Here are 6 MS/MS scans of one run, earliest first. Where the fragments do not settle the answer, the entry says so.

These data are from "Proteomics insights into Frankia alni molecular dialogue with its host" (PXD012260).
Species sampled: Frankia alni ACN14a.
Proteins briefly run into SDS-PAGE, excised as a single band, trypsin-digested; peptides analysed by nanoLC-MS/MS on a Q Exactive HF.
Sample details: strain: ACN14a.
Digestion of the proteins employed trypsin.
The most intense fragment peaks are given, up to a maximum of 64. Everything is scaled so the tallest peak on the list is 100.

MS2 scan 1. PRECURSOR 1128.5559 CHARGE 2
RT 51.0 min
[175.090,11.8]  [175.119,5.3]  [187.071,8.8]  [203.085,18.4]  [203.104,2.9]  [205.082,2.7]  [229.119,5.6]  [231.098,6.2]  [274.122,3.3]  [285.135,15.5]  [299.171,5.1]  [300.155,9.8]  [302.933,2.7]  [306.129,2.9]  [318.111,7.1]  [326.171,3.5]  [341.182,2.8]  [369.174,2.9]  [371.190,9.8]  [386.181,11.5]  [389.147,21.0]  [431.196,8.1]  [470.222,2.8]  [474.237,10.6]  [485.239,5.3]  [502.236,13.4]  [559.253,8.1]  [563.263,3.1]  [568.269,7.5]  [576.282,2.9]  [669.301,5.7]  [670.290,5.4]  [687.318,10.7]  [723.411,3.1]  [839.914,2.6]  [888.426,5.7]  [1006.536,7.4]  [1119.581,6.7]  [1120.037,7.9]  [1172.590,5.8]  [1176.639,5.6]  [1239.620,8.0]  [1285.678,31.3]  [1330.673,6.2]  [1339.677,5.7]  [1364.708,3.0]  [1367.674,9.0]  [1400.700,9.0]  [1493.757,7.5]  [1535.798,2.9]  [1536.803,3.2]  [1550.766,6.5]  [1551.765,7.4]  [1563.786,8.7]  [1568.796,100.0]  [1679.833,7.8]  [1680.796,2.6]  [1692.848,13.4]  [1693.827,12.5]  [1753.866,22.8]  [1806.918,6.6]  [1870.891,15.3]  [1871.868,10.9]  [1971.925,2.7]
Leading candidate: AMADLGQPADLRQPVELGSTEG as its M+1 isotope
Est. probability: 99%
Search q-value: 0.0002
From protein: Conserved hypothetical alanine-rich protein (FRAAL0034, Q0RUM2)
Neutral mass: 2255.097 Da (M+1 peak)
Annotation:
[175.090,11.8][a2+]  [175.119,5.3][unknown]  [187.071,8.8][y2-H2O+]  [203.085,18.4][b2+]  [203.104,2.9][int. TE-CO]  [205.082,2.7][y2+]  [229.119,5.6][int. DL]  [231.098,6.2][int. TE]  [274.122,3.3][b3+]  [285.135,15.5][unknown]  [299.171,5.1][int. LGQ]  [300.155,9.8][int. ADL]  [302.933,2.7][unknown]  [306.129,2.9][y3+]  [318.111,7.1][int. MAD]  [326.171,3.5][int. PVE]  [341.182,2.8][unknown]  [369.174,2.9][unknown]  [371.190,9.8][unknown]  [386.181,11.5][unknown]  [389.147,21.0][b4+]  [431.196,8.1][int. MADL]  [470.222,2.8][unknown]  [474.237,10.6][a5+]  [485.239,5.3][unknown]  [502.236,13.4][b5+]  [559.253,8.1][b6+]  [563.263,3.1][y6+]  [568.269,7.5][unknown]  [576.282,2.9][unknown]  [669.301,5.7][b7-H2O+]  [670.290,5.4][b7-NH3+]  [687.318,10.7][b7+]  [723.411,3.1][unknown]  [839.914,2.6][y16-H2O++]  [888.426,5.7][y9+]  [1006.536,7.4][unknown]  [1119.581,6.7][unknown]  [1120.037,7.9][unknown]  [1172.590,5.8][y11+]  [1176.639,5.6][unknown]  [1239.620,8.0][b12+]  [1285.678,31.3][y12+]  [1330.673,6.2][unknown]  [1339.677,5.7][a13+]  [1364.708,3.0][unknown]  [1367.674,9.0][b13+]  [1400.700,9.0][y13+]  [1493.757,7.5][unknown]  [1535.798,2.9][a15+]  [1536.803,3.2][a15+ iso1]  [1550.766,6.5][y15-H2O+]  [1551.765,7.4][y15-NH3+]  [1563.786,8.7][b15+]  [1568.796,100.0][y15+]  [1679.833,7.8][y16-NH3+]  [1680.796,2.6][unknown]  [1692.848,13.4][b16+]  [1693.827,12.5][unknown]  [1753.866,22.8][y17+]  [1806.918,6.6][unknown]  [1870.891,15.3][unknown]  [1871.868,10.9][unknown]  [1971.925,2.7][unknown]

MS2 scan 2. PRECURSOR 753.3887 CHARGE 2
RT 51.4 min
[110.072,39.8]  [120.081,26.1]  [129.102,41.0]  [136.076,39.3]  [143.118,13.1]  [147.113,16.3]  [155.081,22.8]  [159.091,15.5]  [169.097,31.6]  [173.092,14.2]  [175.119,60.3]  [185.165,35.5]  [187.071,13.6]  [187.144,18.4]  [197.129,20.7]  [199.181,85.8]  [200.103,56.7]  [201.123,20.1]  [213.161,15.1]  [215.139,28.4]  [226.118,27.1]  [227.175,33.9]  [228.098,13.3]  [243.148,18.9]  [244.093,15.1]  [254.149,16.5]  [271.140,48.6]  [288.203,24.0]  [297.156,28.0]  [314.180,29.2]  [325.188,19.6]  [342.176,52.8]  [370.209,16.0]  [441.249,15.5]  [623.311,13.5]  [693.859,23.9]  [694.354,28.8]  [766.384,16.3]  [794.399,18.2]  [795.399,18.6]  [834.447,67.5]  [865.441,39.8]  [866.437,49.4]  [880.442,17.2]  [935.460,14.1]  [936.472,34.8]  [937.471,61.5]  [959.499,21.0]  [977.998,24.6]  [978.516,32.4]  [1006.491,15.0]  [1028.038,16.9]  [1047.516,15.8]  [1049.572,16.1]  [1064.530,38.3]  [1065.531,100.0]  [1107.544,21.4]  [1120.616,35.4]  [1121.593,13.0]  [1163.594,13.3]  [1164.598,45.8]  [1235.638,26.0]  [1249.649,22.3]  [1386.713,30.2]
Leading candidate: AGAAAVQAATAFWNR as its M+1 isotope
Est. probability: 99%
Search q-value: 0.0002
From protein: Dihydroorotate dehydrogenase A (Dihydroorotate oxidase A) (DHOdehase A) (DHODase A) (DHOD A) (FRAAL1902, Q0RPH9)
Neutral mass: 1504.763 Da (M+1 peak)
Annotation:
[110.072,39.8][unknown]  [120.081,26.1][imm(F)]  [129.102,41.0][unknown]  [136.076,39.3][unknown]  [143.118,13.1][unknown]  [147.113,16.3][unknown]  [155.081,22.8][unknown]  [159.091,15.5][imm(W)]  [169.097,31.6][unknown]  [173.092,14.2][unknown]  [175.119,60.3][y1+]  [185.165,35.5][unknown]  [187.071,13.6][unknown]  [187.144,18.4][unknown]  [197.129,20.7][unknown]  [199.181,85.8][unknown]  [200.103,56.7][b3+]  [201.123,20.1][unknown]  [213.161,15.1][unknown]  [215.139,28.4][unknown]  [226.118,27.1][unknown]  [227.175,33.9][unknown]  [228.098,13.3][unknown]  [243.148,18.9][unknown]  [244.093,15.1][unknown]  [254.149,16.5][unknown]  [271.140,48.6][b4+]  [288.203,24.0][unknown]  [297.156,28.0][unknown]  [314.180,29.2][unknown]  [325.188,19.6][unknown]  [342.176,52.8][b5+]  [370.209,16.0][int. AAVQ]  [441.249,15.5][b6+]  [623.311,13.5][b8-NH3+]  [693.859,23.9][unknown]  [694.354,28.8][b9-NH3+]  [766.384,16.3][unknown]  [794.399,18.2][y6+]  [795.399,18.6][b10-NH3+]  [834.447,67.5][unknown]  [865.441,39.8][y7+]  [866.437,49.4][b11-NH3+]  [880.442,17.2][unknown]  [935.460,14.1][unknown]  [936.472,34.8][y8+]  [937.471,61.5][y8+ iso1]  [959.499,21.0][unknown]  [977.998,24.6][unknown]  [978.516,32.4][unknown]  [1006.491,15.0][unknown]  [1028.038,16.9][unknown]  [1047.516,15.8][y9-NH3+]  [1049.572,16.1][unknown]  [1064.530,38.3][y9+]  [1065.531,100.0][y9+ iso1]  [1107.544,21.4][unknown]  [1120.616,35.4][unknown]  [1121.593,13.0][unknown]  [1163.594,13.3][y10+]  [1164.598,45.8][y10+ iso1]  [1235.638,26.0][unknown]  [1249.649,22.3][unknown]  [1386.713,30.2][unknown]

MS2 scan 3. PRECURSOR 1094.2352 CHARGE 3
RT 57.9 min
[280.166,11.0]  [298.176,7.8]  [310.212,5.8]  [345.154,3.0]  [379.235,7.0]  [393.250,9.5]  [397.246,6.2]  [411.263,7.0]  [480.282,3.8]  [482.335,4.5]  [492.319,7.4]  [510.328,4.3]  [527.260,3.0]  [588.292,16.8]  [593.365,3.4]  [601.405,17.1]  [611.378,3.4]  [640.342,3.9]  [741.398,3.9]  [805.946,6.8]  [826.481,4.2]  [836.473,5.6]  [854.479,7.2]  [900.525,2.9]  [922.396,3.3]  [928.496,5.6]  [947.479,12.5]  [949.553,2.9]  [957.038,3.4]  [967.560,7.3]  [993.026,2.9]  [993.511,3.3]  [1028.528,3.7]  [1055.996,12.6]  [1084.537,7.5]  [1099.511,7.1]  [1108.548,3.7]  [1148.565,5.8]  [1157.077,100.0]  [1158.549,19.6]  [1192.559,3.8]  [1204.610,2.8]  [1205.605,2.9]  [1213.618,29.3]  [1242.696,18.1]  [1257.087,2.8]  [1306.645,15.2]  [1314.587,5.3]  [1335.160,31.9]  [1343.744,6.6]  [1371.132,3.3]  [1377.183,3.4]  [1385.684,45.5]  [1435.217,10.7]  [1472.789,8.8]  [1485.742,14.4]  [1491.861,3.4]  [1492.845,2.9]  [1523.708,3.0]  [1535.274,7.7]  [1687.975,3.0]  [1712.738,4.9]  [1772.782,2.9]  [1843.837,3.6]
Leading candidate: LPVTVTGWLPC[Carbamidomethyl]AENMPSGEAIRPSDVLTLR as its M+1 isotope
Est. probability: 99%
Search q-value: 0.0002
From protein: Probable cytosol aminopeptidase (pepA, Q0RFF5)
Neutral mass: 3279.684 Da (M+1 peak)
Annotation:
[280.166,11.0][int. PVT-H2O]  [298.176,7.8][int. PVT]  [310.212,5.8][b3+]  [345.154,3.0][int. TGW]  [379.235,7.0][unknown]  [393.250,9.5][b4-H2O+]  [397.246,6.2][int. PVTV]  [411.263,7.0][b4+]  [480.282,3.8][unknown]  [482.335,4.5][a5+]  [492.319,7.4][b5-H2O+]  [510.328,4.3][b5+]  [527.260,3.0][unknown]  [588.292,16.8][unknown]  [593.365,3.4][b6-H2O+]  [601.405,17.1][y5+]  [611.378,3.4][b6+]  [640.342,3.9][unknown]  [741.398,3.9][unknown]  [805.946,6.8][y15++]  [826.481,4.2][a8+]  [836.473,5.6][b8-H2O+]  [854.479,7.2][b8+]  [900.525,2.9][y8+]  [922.396,3.3][unknown]  [928.496,5.6][y17++]  [947.479,12.5][unknown]  [949.553,2.9][b9-H2O+]  [957.038,3.4][unknown]  [967.560,7.3][b9+]  [993.026,2.9][y18++]  [993.511,3.3][unknown]  [1028.528,3.7][y19++]  [1055.996,12.6][unknown]  [1084.537,7.5][unknown]  [1099.511,7.1][unknown]  [1108.548,3.7][y20++]  [1148.565,5.8][y21-NH3++]  [1157.077,100.0][y21++]  [1158.549,19.6][unknown]  [1192.559,3.8][unknown]  [1204.610,2.8][y22-H2O++]  [1205.605,2.9][unknown]  [1213.618,29.3][y22++]  [1242.696,18.1][unknown]  [1257.087,2.8][unknown]  [1306.645,15.2][y23++]  [1314.587,5.3][unknown]  [1335.160,31.9][y24++]  [1343.744,6.6][unknown]  [1371.132,3.3][unknown]  [1377.183,3.4][y25-NH3++]  [1385.684,45.5][y25++]  [1435.217,10.7][y26++]  [1472.789,8.8][unknown]  [1485.742,14.4][y27++]  [1491.861,3.4][unknown]  [1492.845,2.9][unknown]  [1523.708,3.0][unknown]  [1535.274,7.7][y28++]  [1687.975,3.0][unknown]  [1712.738,4.9][unknown]  [1772.782,2.9][unknown]  [1843.837,3.6][unknown]

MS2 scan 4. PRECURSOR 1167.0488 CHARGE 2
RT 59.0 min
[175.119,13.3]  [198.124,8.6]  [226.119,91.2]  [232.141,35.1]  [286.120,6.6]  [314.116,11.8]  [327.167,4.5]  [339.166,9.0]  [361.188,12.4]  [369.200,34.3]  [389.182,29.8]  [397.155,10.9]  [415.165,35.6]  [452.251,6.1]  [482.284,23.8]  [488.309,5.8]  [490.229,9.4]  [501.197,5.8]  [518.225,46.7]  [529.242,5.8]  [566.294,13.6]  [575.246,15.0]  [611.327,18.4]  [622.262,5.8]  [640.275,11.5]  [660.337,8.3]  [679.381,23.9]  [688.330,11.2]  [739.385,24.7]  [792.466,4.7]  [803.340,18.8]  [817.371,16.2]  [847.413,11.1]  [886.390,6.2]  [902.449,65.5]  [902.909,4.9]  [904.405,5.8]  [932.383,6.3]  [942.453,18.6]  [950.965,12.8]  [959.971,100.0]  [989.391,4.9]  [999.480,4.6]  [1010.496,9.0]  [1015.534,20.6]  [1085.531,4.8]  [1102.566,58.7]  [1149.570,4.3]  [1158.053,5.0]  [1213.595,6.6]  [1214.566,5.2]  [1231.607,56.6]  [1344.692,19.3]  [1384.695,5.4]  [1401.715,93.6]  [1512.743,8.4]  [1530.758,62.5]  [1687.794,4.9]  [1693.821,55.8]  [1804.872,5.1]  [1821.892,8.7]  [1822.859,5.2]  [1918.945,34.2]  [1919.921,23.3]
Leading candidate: C[Pyro-carbamidomethyl]GLTPQYEGLESIYQELHGR
Est. probability: 70%
Neutral mass: 2332.083 Da
Annotation:
[175.119,13.3][y1+]  [198.124,8.6][int. PQ-CO]  [226.119,91.2][int. PQ]  [232.141,35.1][y2+]  [286.120,6.6][a3+]  [314.116,11.8][b3+]  [327.167,4.5][int. TPQ]  [339.166,9.0][unknown]  [361.188,12.4][unknown]  [369.200,34.3][y3+]  [389.182,29.8][int. PQY]  [397.155,10.9][b4-H2O+]  [415.165,35.6][b4+]  [452.251,6.1][unknown]  [482.284,23.8][y4+]  [488.309,5.8][unknown]  [490.229,9.4][int. TPQY]  [501.197,5.8][unknown]  [518.225,46.7][int. PQYE]  [529.242,5.8][unknown]  [566.294,13.6][unknown]  [575.246,15.0][int. PQYEG]  [611.327,18.4][y5+]  [622.262,5.8][b6-H2O+]  [640.275,11.5][b6+]  [660.337,8.3][unknown]  [679.381,23.9][unknown]  [688.330,11.2][int. PQYEGL]  [739.385,24.7][y6+]  [792.466,4.7][unknown]  [803.340,18.8][b7+]  [817.371,16.2][unknown]  [847.413,11.1][y14++]  [886.390,6.2][unknown]  [902.449,65.5][y7+]  [902.909,4.9][unknown]  [904.405,5.8][unknown]  [932.383,6.3][b8+]  [942.453,18.6][unknown]  [950.965,12.8][y16-H2O++]  [959.971,100.0][y16++]  [989.391,4.9][unknown]  [999.480,4.6][unknown]  [1010.496,9.0][y17++]  [1015.534,20.6][y8+]  [1085.531,4.8][y9-NH3+]  [1102.566,58.7][y9+]  [1149.570,4.3][unknown]  [1158.053,5.0][precursor-H2O++]  [1213.595,6.6][y10-H2O+]  [1214.566,5.2][unknown]  [1231.607,56.6][y10+]  [1344.692,19.3][y11+]  [1384.695,5.4][y12-NH3+]  [1401.715,93.6][y12+]  [1512.743,8.4][y13-H2O+]  [1530.758,62.5][y13+]  [1687.794,4.9][unknown]  [1693.821,55.8][y14+]  [1804.872,5.1][unknown]  [1821.892,8.7][y15+]  [1822.859,5.2][unknown]  [1918.945,34.2][y16+]  [1919.921,23.3][unknown]

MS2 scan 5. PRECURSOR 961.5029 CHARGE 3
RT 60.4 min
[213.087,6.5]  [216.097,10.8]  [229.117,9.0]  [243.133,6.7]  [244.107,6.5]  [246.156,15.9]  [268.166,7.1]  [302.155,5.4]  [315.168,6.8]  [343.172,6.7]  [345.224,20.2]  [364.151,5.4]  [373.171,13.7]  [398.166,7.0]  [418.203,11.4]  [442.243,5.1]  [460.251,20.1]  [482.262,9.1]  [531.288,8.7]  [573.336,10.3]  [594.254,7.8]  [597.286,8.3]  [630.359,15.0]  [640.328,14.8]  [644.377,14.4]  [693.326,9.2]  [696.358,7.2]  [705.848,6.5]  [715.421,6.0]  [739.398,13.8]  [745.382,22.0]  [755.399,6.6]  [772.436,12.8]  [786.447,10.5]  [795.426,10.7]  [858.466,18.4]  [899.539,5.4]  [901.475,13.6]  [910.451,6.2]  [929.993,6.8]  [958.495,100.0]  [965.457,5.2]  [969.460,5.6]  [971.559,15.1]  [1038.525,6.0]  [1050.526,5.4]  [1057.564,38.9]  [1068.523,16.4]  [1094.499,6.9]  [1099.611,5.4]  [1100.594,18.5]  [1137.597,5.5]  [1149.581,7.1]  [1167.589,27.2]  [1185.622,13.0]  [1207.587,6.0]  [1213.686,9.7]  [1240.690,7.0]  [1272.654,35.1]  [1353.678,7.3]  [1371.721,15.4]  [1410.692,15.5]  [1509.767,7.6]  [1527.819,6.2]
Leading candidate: SGIDPGLVDDVVWGVVSQVGEQALDVAR as its M+2 isotope
Est. probability: 99%
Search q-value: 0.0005
From protein: 3-ketoacyl-CoA thiolase (Thiolase I, acetyl-CoA transferase), in complex with FadB (fadA, Q0REJ4)
Neutral mass: 2881.487 Da (M+2 peak)
Annotation:
[213.087,6.5][int. DP]  [216.097,10.8][int. SQ]  [229.117,9.0][int. ID]  [243.133,6.7][unknown]  [244.107,6.5][int. WG]  [246.156,15.9][y2+]  [268.166,7.1][int. PGL]  [302.155,5.4][unknown]  [315.168,6.8][int. VSQ]  [343.172,6.7][unknown]  [345.224,20.2][y3+]  [364.151,5.4][unknown]  [373.171,13.7][b4+]  [398.166,7.0][unknown]  [418.203,11.4][unknown]  [442.243,5.1][y4-H2O+]  [460.251,20.1][y4+]  [482.262,9.1][int. PGLVD]  [531.288,8.7][unknown]  [573.336,10.3][y5+]  [594.254,7.8][unknown]  [597.286,8.3][int. PGLVDD]  [630.359,15.0][unknown]  [640.328,14.8][b7+]  [644.377,14.4][y6+]  [693.326,9.2][unknown]  [696.358,7.2][unknown]  [705.848,6.5][unknown]  [715.421,6.0][unknown]  [739.398,13.8][b8+]  [745.382,22.0][unknown]  [755.399,6.6][y7-NH3+]  [772.436,12.8][y7+]  [786.447,10.5][unknown]  [795.426,10.7][unknown]  [858.466,18.4][unknown]  [899.539,5.4][unknown]  [901.475,13.6][y8+]  [910.451,6.2][unknown]  [929.993,6.8][unknown]  [958.495,100.0][y9+]  [965.457,5.2][unknown]  [969.460,5.6][b10+]  [971.559,15.1][unknown]  [1038.525,6.0][unknown]  [1050.526,5.4][unknown]  [1057.564,38.9][y10+]  [1068.523,16.4][b11+]  [1094.499,6.9][unknown]  [1099.611,5.4][unknown]  [1100.594,18.5][unknown]  [1137.597,5.5][unknown]  [1149.581,7.1][b12-H2O+]  [1167.589,27.2][b12+]  [1185.622,13.0][y11+]  [1207.587,6.0][unknown]  [1213.686,9.7][unknown]  [1240.690,7.0][unknown]  [1272.654,35.1][y12+]  [1353.678,7.3][b13+]  [1371.721,15.4][y13+]  [1410.692,15.5][b14+]  [1509.767,7.6][b15+]  [1527.819,6.2][y15+]

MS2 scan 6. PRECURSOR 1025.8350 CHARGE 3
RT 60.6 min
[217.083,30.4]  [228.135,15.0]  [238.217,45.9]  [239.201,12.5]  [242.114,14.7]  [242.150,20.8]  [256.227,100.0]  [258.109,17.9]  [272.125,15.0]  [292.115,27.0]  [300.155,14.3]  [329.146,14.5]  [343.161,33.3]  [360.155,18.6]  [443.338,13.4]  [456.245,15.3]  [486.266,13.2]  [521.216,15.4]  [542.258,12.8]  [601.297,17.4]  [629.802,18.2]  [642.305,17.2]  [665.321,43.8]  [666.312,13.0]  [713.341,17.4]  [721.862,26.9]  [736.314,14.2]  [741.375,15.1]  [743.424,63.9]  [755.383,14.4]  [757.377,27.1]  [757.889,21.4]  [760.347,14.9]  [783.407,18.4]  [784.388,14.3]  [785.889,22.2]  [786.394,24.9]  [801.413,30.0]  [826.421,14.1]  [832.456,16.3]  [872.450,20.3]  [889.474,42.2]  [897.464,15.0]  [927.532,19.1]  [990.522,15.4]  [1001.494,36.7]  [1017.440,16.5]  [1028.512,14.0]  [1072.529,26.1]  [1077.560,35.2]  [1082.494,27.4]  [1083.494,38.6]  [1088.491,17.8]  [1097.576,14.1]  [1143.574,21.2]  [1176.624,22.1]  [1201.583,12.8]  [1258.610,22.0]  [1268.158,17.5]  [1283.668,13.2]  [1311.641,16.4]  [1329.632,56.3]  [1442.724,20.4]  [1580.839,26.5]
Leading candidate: AGLPFDTVAEAADALAGVDLLADAAAGSAGTTDG as its M+1 isotope
Est. probability: 90%
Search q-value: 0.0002
From protein: Polysaccharide biosynthesis protein with aminopeptidase-like domain (FRAAL6242, Q0RCG0)
Neutral mass: 3074.483 Da (M+1 peak)
Annotation:
[217.083,30.4][unknown]  [228.135,15.0][int. AGV]  [238.217,45.9][unknown]  [239.201,12.5][unknown]  [242.114,14.7][unknown]  [242.150,20.8][b3+]  [256.227,100.0][unknown]  [258.109,17.9][int. AAD]  [272.125,15.0][int. AEA]  [292.115,27.0][y3+]  [300.155,14.3][int. VAE]  [329.146,14.5][int. AADA]  [343.161,33.3][int. AEAA]  [360.155,18.6][int. PFD]  [443.338,13.4][unknown]  [456.245,15.3][unknown]  [486.266,13.2][b5+]  [521.216,15.4][y6+]  [542.258,12.8][unknown]  [601.297,17.4][b6+]  [629.802,18.2][unknown]  [642.305,17.2][unknown]  [665.321,43.8][unknown]  [666.312,13.0][unknown]  [713.341,17.4][unknown]  [721.862,26.9][unknown]  [736.314,14.2][y9+]  [741.375,15.1][unknown]  [743.424,63.9][unknown]  [755.383,14.4][unknown]  [757.377,27.1][unknown]  [757.889,21.4][unknown]  [760.347,14.9][unknown]  [783.407,18.4][b8-H2O+]  [784.388,14.3][unknown]  [785.889,22.2][unknown]  [786.394,24.9][unknown]  [801.413,30.0][b8+]  [826.421,14.1][unknown]  [832.456,16.3][unknown]  [872.450,20.3][b9+]  [889.474,42.2][unknown]  [897.464,15.0][unknown]  [927.532,19.1][unknown]  [990.522,15.4][unknown]  [1001.494,36.7][b10+]  [1017.440,16.5][unknown]  [1028.512,14.0][unknown]  [1072.529,26.1][b11+]  [1077.560,35.2][unknown]  [1082.494,27.4][unknown]  [1083.494,38.6][unknown]  [1088.491,17.8][unknown]  [1097.576,14.1][unknown]  [1143.574,21.2][b12+]  [1176.624,22.1][unknown]  [1201.583,12.8][unknown]  [1258.610,22.0][b13+]  [1268.158,17.5][unknown]  [1283.668,13.2][unknown]  [1311.641,16.4][unknown]  [1329.632,56.3][b14+]  [1442.724,20.4][b15+]  [1580.839,26.5][unknown]